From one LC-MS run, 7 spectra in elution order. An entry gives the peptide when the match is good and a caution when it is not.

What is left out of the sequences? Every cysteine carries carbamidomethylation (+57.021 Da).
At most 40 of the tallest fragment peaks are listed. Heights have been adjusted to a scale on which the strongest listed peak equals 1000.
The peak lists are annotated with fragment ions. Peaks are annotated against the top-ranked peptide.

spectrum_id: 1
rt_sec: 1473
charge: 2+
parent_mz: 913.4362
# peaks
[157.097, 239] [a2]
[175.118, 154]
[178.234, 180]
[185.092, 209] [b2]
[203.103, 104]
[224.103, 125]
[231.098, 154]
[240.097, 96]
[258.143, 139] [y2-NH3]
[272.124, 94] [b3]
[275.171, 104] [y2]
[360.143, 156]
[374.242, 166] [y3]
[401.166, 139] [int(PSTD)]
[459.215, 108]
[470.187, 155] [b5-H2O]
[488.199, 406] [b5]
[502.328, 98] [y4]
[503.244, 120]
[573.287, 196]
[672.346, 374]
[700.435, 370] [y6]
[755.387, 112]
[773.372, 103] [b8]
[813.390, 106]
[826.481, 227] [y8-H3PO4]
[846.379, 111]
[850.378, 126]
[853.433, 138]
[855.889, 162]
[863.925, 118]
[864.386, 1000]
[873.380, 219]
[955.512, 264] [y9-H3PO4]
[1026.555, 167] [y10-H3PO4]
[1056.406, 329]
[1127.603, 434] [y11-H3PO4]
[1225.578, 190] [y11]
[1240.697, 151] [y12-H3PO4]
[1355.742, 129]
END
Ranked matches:
- SPSTDITAEGS(+79.97)PTKVQK	0.99

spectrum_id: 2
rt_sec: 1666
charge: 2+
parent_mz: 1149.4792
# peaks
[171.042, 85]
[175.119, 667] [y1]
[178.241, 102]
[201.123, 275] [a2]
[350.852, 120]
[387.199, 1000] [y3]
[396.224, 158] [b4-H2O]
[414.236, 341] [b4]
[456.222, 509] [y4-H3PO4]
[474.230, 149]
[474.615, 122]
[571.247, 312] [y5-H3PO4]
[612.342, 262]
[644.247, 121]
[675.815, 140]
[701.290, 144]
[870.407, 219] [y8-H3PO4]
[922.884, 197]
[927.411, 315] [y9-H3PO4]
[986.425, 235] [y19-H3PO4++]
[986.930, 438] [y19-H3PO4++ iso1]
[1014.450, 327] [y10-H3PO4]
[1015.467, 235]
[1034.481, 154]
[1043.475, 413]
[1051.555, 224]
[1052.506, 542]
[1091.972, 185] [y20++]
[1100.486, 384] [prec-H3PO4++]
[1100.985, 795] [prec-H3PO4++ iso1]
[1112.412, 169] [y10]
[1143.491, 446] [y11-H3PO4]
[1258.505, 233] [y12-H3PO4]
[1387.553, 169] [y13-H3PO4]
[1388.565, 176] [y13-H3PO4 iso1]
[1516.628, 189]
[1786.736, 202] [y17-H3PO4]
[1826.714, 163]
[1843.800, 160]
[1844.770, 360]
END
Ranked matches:
- DLKGPSSQEDESGGLEDS(+79.97)PDR	0.99

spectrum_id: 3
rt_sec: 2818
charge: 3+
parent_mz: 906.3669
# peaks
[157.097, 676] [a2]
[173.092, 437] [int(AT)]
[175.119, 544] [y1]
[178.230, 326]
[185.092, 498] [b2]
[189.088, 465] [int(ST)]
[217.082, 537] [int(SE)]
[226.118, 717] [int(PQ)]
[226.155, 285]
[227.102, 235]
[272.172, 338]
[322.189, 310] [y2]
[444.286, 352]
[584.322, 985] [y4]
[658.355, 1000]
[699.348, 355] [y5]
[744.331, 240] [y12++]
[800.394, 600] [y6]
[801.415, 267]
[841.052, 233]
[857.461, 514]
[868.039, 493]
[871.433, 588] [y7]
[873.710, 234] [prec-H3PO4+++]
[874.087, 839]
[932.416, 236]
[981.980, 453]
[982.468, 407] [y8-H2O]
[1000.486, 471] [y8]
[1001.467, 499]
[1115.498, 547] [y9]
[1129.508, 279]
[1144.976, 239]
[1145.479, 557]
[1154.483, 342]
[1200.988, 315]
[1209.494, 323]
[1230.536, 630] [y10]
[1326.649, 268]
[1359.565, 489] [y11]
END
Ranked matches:
- SPQGS(+79.97)SESTSSDKEDDEATDYVFR	0.20
- SPQGSS(+79.97)ESTSSDKEDDEATDYVFR	0.20
- SPQGSSES(+79.97)TSSDKEDDEATDYVFR	0.20
- SPQGSSESTS(+79.97)SDKEDDEATDYVFR	0.10
The doubt is over which residue is modified.

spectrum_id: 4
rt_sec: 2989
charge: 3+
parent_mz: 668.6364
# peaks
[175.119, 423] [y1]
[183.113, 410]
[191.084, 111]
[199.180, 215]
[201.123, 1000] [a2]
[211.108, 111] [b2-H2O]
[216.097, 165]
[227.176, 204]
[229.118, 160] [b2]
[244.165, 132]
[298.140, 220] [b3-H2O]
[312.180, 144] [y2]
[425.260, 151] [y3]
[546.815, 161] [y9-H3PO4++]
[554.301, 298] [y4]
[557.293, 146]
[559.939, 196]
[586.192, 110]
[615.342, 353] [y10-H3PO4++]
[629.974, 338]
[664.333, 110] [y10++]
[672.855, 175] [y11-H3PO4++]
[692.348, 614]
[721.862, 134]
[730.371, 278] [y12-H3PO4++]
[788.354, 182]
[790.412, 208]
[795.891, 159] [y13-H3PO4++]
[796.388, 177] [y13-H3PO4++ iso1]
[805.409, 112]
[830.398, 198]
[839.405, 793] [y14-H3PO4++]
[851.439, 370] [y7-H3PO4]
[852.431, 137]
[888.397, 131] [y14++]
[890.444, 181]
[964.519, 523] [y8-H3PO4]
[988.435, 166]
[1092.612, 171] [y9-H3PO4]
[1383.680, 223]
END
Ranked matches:
- EVSMDDHKLS(+79.97)LDELHR	0.99

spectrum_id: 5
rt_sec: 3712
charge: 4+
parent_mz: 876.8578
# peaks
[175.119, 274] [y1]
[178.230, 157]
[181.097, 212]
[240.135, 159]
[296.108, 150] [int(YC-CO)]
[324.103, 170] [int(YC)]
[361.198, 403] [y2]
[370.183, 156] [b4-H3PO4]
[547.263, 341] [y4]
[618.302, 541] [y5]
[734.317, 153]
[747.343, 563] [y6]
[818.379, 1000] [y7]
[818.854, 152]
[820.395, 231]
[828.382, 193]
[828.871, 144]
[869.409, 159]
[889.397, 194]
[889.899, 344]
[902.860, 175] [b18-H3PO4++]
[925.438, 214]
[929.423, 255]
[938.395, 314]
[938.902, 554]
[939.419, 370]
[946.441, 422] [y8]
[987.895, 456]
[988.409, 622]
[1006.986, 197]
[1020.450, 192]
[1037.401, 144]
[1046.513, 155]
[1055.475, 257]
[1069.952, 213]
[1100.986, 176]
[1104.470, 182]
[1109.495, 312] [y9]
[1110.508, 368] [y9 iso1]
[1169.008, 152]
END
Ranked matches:
- SGS(+79.97)RPQS(+79.97)PSGDAESRGDAAVYCYQAEAGEWR	0.35
- S(+79.97)GSRPQS(+79.97)PSGDAESRGDAAVYCYQAEAGEWR	0.25
The doubt is over which residue is modified.

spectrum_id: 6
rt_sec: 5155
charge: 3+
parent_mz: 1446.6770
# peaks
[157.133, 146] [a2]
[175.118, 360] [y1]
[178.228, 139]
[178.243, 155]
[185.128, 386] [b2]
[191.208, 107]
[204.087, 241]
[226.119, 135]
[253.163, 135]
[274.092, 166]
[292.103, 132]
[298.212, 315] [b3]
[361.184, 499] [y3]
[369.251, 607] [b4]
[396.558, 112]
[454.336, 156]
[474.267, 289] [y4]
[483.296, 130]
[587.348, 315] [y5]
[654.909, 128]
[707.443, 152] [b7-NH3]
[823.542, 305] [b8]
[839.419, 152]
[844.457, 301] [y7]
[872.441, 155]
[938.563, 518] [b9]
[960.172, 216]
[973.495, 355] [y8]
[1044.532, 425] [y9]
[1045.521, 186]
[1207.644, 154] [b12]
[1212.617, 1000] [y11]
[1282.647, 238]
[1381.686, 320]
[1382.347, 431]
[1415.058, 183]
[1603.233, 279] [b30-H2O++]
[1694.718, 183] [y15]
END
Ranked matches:
- IALALNKVDGPDVALKDS(+79.97)DQVAQSDGEES(+79.97)PAAEEQLLGER	0.50
- IALALNKVDGPDVALKDSDQVAQS(+79.97)DGEES(+79.97)PAAEEQLLGER	0.35
The doubt is over which residue is modified.

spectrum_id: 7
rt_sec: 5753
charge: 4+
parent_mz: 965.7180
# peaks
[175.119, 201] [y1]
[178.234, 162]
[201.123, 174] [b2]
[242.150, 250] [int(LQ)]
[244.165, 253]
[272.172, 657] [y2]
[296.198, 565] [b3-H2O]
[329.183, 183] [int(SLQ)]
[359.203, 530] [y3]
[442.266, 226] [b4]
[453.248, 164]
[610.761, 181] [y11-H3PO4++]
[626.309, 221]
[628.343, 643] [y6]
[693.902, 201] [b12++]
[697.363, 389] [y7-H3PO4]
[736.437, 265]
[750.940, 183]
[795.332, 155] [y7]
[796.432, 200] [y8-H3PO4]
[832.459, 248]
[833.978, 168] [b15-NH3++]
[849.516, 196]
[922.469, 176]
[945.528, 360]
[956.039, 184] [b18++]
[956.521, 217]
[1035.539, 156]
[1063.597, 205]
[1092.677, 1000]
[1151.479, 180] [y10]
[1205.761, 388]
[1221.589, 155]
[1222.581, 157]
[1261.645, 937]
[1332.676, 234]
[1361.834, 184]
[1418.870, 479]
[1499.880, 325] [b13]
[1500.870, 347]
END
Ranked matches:
- LSLQLPILHHAYLPSIGGVDASCVS(+79.97)PCVS(+79.97)PTASPR	0.90

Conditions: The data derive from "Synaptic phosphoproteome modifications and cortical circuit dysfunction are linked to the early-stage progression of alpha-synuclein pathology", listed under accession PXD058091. organism=Mus musculus. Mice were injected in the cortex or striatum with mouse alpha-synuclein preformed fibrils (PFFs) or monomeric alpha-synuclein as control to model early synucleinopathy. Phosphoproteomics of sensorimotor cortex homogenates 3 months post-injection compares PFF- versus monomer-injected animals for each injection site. Sample conditions: strain: C57; material: sensorimotor cortex homogenate; treatment: monomeric alpha-synuclein (control); time: 3 months post-injection; extract: phosphopeptide enrichment (PolyMAC). Protease used: trypsin. How were the spectra acquired? On Orbitrap Fusion Lumos, using HCD.